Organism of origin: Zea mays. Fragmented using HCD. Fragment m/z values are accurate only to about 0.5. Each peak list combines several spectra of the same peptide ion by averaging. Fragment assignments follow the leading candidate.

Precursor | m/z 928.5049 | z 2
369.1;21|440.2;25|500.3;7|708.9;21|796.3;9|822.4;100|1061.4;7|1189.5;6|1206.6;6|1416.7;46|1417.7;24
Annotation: b4 (369.1), b5 (440.2), y4 (500.3), y12^2 (708.9), y7 (822.4), y9-17 (1061.4), y10-17 (1189.5), y10 (1206.6), y12 (1416.7), y12+i (1417.7)
Sequences that fit:
  PISAAPLQQQPPQQQPK (90%)
Modifications: none
Monoisotopic mass: 1854.9952 Da
Share of listed intensity explained: 97%
Backbone bonds with an ion: 5 of 16